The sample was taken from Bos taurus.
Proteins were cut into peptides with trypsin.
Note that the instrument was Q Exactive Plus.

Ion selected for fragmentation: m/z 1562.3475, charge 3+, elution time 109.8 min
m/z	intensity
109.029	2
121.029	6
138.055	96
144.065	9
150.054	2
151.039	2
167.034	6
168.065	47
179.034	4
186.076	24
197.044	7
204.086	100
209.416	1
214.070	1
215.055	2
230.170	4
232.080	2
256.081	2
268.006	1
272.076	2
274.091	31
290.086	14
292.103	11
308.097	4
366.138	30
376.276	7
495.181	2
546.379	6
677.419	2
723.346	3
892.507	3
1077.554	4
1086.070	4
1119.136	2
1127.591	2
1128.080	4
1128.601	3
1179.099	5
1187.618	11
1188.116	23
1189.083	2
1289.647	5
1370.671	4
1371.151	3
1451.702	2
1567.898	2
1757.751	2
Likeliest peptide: [TMT6plex]-SNYELN[Glycan:HexNAc4Hex5NeuAc2NeuGc1]DTLSQMGIK[TMT6plex] as its M+2 isotope [0.90]
Modifications: a TMT 6/10/11-plex tag on the N-terminus, an N-glycan of composition HexNAc4Hex5NeuAc2NeuGc1 on N6 and a TMT 6/10/11-plex tag on K15
Chemical formula: C183[13C]8H310N28[15N]2O101S
Calculated monoisotopic mass: 4681.9973 Da
Bond coverage: 5 of 14
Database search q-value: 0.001
Peak labels:
HexNAc fragment oxonium 138.055
HexNAc fragment oxonium 144.065
HexNAc-2H2O oxonium 168.065
HexNAc-H2O oxonium 186.076
HexNAc oxonium 204.086
cleaved tag 230.170
NeuAc-H2O oxonium 274.091
NeuGc-H2O oxonium 290.086
NeuAc oxonium 292.103
NeuGc oxonium 308.097
HexHexNAc oxonium 366.138
y(1) 376.276
y(3) 546.379
y(4) 677.419
b(4) 723.346
y(6) 892.507
Y0 2+ 1086.070
Y1 2+ 1187.618
Y1 2+ isotope 1188.116